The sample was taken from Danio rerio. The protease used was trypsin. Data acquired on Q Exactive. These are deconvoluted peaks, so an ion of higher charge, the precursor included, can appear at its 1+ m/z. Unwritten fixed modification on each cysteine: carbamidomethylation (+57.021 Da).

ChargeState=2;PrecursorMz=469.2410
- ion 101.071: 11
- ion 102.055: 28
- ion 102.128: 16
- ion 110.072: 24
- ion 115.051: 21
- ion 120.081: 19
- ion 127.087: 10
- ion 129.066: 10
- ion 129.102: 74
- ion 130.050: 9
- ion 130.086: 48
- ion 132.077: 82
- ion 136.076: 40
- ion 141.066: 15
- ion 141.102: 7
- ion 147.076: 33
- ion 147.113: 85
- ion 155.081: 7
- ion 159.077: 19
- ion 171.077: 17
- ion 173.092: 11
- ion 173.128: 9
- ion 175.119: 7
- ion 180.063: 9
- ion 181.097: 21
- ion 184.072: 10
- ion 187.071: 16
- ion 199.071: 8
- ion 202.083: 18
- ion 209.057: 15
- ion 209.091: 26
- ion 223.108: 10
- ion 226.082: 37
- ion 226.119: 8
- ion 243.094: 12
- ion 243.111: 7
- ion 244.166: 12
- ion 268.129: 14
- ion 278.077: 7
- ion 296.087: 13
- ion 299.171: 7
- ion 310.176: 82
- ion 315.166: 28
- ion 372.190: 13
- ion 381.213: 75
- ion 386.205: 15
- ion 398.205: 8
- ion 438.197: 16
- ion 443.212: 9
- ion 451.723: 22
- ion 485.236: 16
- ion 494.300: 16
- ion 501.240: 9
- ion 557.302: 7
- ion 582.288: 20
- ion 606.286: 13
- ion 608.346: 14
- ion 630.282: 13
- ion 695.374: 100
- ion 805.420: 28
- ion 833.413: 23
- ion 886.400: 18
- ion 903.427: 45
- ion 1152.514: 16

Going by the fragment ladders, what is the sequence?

Charge 2+ and m/z 469.2410 put the neutral mass of the precursor at 936.467 Da.

Take water plus a proton (19.018) as the start and read the y series from the C-terminus:
y1 147.113: +128.095 = K
y2 310.176: +163.063 = Y
y3 381.213: +71.037 = A
y4 494.300: +113.087 = L/I
y5 608.346: +114.046 = N
y6 695.374: +87.028 = S
MH+ exceeds the last y ion by 242.10, corresponding to a gap that fits N + Q (order open)

Combined: {242.10}SNLAYK. These steps give only the mass of each gap. I and L are not distinguished.

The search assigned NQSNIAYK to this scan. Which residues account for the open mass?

242.10 = NQ (calculated 242.102)
Peptide mass: 936.466 Da (calculated).

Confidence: high, 99%
Explained peaks: 101.07 is imm. Q | 129.10 is y1-H2O | 130.09 is y1-NH3 | 136.08 is imm. Y | 147.11 is y1 | 226.08 is b2-NH3 | 243.11 is b2 | 299.17 is int. NIA | 310.18 is y2 | 315.17 is int. SNI | 381.21 is y3 | 386.21 is int. SNIA | 494.30 is y4 | 608.35 is y5 | 695.37 is y6 | 805.42 is y7-H2O